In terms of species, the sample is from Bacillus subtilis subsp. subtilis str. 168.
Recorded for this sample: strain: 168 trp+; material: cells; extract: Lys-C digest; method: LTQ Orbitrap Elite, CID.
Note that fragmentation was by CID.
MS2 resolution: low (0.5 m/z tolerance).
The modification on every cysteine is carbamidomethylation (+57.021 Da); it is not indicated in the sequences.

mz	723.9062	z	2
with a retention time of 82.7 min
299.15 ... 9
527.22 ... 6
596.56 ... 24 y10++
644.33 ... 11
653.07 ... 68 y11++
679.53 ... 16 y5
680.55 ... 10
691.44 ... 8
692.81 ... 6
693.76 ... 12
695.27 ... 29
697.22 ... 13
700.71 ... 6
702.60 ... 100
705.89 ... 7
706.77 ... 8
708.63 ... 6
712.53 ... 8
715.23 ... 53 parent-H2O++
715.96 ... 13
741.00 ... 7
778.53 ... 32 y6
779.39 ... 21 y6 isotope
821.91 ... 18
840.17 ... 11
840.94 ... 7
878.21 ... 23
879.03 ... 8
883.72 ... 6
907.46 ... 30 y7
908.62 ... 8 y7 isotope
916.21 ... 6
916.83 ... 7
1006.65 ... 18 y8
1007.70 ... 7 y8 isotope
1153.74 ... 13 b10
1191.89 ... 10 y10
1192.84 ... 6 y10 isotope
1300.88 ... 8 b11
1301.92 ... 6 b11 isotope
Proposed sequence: (carb)-VIGQVEVRQTFK 85%
Modifications: carbamylation on the N-terminus
Formula: C64H107N19O19
Matched intensity: 48%
Cleavages seen: 8 of 11
Neutral mass: 1445.798 Da
Order taken from the database: G3-Q4, R8-T10